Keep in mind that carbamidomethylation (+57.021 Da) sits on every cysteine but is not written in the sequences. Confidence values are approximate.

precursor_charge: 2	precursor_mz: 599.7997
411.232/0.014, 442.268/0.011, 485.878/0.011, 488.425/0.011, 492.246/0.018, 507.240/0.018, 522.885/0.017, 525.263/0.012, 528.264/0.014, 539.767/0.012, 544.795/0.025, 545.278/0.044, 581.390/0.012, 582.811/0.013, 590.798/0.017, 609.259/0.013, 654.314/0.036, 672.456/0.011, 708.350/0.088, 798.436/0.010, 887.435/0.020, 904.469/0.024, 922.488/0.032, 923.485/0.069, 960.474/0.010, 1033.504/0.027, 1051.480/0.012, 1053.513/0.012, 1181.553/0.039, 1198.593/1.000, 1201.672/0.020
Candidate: FEK(hib)YFNHK
How sure: tentative, 40%
Also possible: none in contention
Peak labels:
mz,ion
545.278,y4
708.350,y5
922.488,y6
654.314,b4
528.264,y4-NH3
1033.504,y7-H2O
590.798,p-H2O^2
1198.593,p

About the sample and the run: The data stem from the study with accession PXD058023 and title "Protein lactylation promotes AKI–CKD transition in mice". The sample comes from Mus musculus. Recorded for this sample: material: kidney. Enzymatic digestion was performed using trypsin. MS instrument: timsTOF Pro. Note that fragments of known charge are reported as if singly charged.